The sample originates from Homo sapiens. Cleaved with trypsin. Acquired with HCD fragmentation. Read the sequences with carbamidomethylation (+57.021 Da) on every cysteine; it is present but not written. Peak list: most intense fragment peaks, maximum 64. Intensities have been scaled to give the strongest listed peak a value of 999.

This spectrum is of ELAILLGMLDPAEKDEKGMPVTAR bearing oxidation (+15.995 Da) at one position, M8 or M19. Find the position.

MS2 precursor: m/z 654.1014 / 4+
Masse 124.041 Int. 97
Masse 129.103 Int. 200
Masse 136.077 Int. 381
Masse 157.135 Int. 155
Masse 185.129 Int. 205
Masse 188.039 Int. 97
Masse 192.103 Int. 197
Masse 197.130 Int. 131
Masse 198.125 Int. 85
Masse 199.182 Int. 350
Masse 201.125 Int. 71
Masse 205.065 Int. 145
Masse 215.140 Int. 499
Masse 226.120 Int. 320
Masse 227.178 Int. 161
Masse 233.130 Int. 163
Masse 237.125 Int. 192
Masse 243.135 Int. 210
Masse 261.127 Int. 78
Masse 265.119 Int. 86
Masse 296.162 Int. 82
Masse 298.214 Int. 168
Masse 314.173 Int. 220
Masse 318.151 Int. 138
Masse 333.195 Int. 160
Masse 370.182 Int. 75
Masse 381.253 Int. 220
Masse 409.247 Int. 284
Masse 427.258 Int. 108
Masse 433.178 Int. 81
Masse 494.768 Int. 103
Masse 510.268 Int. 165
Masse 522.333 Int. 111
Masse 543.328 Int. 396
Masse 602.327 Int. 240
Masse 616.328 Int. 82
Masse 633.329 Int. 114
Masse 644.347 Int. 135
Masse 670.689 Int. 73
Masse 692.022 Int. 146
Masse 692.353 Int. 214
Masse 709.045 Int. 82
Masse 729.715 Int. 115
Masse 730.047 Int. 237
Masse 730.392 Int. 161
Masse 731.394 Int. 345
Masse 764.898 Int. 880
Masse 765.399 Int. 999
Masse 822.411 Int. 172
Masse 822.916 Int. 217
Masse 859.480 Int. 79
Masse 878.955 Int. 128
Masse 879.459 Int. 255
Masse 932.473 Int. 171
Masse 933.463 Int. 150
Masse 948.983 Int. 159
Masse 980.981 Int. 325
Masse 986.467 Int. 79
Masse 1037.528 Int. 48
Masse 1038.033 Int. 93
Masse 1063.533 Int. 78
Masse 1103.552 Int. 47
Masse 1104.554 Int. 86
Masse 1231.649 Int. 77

With the modification on M8 there is a fit to y7 at 731.394, y14²⁺ at 764.898 and y15²⁺ at 822.411; with it on M19 there is not. The site turns out to be M8: ELAILLGM[Oxidation]LDPAEKDEKGMPVTAR.

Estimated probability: 0.99
Peaks accounted for:
y5	543.328
y7	731.394
y8	859.480
y9²⁺	494.768
y10	1103.552
y11	1231.649
y11²⁺	616.328
y14²⁺	764.898
y14³⁺	510.268
y15²⁺	822.411
y16²⁺	878.955
y18²⁺	980.981
y19²⁺	1037.528
y19³⁺	692.022
y20³⁺	729.715
b2	243.135
b3	314.173
b4	427.258
y18-CH4SO²⁺	948.983
b3-H2O	296.162
b4-H2O	409.247
b5-H2O	522.333
a2	215.140
internal LAI	298.214
internal LGM[Oxidation]	318.151
internal GM[Oxidation]LD	433.178
y19³⁺+i	692.353
y20³⁺+i	730.047
y14²⁺+i	765.399
y15²⁺+i	822.916
y16²⁺+i	879.459
y19²⁺+i	1038.033